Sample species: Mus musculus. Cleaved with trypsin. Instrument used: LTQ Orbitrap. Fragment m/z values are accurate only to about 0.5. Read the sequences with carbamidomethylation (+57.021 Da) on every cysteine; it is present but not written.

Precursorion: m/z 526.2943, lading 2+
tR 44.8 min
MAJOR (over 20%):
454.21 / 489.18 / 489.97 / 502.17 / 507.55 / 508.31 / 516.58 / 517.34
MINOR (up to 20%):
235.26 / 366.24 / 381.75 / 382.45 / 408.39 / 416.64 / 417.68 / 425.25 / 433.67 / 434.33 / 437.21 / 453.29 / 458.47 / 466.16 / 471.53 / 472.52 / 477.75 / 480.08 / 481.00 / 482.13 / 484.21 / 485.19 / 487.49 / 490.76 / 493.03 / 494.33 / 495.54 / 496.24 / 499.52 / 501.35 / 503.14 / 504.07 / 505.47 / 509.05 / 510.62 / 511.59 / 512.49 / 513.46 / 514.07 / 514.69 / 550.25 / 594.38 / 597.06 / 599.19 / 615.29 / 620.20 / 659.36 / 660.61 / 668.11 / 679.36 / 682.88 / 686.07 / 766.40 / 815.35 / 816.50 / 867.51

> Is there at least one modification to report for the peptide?
Yes: a heavy SILAC label on R10.

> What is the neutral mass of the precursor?
First m/z − 1.00728, then × 2: 1050.574 Da.

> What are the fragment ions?
366.24 y3
437.21 y4
550.25 y5
679.36 y6
766.40 y7
867.51 y8
502.17 b5
615.29 b6
484.21 b5-18
517.34 precursor-18^2+

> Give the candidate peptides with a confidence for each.
1. ALTSELANAR[+6.0201] [almost certain]

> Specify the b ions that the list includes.
b5 and b6.

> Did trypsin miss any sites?
No missed sites.